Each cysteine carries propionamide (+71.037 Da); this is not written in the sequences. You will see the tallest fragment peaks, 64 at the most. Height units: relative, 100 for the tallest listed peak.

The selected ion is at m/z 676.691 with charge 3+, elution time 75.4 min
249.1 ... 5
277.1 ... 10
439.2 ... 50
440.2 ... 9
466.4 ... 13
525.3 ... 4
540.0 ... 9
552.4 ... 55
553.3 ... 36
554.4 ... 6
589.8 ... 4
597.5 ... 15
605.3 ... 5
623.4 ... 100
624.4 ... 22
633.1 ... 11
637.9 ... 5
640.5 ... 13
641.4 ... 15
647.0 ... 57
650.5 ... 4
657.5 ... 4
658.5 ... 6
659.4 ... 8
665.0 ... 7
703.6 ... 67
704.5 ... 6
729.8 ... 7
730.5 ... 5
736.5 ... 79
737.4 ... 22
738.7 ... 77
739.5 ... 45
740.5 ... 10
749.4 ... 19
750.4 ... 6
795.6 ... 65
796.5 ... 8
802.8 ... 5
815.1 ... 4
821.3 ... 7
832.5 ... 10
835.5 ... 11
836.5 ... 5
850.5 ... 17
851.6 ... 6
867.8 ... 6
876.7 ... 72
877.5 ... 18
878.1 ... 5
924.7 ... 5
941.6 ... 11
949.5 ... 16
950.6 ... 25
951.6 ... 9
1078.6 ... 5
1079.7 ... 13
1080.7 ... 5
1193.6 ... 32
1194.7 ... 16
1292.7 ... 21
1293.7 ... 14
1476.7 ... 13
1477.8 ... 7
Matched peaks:
439.2	y3 +YEK
552.4	y4 +I
623.4	y5 +A
736.5	y6 +L
835.5	y7 +V
950.6	y8 +D
1079.7	y9 +E
589.8	y10^2 +V
640.5	y11^2 +T
876.7	y15^2
277.1	b2 +LY
650.5	b5 +FEP
749.4	b6 +V
850.5	b7 +T
949.5	b8 +V
1078.6	b9 +E
540.0	b9^2
1193.6	b10 +D
597.5	b10^2
1292.7	b11 +V
647.0	b11^2
703.6	b12^2 +L
1476.7	b13 +A
795.6	b14^2 +I
941.6	b16^2 +YE
605.3	y5-H2O
832.5	b7-H2O
466.4	b8-H2O^2
637.9	b11-H2O^2
249.1	a2
525.3	a4
738.7	y13^2 or b13^2
440.2	y3+i
624.4	y5+i
737.4	y6+i
750.4	b6+i
836.5	y7+i
851.6	b7+i
951.6	y8+i
1080.7	y9+i
1194.7	b10+i
1293.7	b11+i
1477.8	b13+i
Best match: LYFEPVTVEDVLAIYEK (confidence 99%)
Mods: none
Calculated monoisotopic mass: 2027.0503 Da
Backbone bonds with an ion: 12 of 16
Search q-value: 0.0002
Neutral mass: 2027.051 Da

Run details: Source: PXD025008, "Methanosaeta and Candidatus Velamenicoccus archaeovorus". Conditions of this sample: run type: fraction series; organism: Methanosaeta and Candidatus Velamenicoccus archaeovorus (enrichment culture); material: cells; medium: methanogenic medium with limonene as carbon source; extract: 10 000 S pellet (10kS cells); fraction: gel slice 02. Enzyme: trypsin. MS2 spectra: CID, acquired on LTQ Orbitrap Velos. Low-resolution MS/MS; allow 0.5 m/z on fragment masses.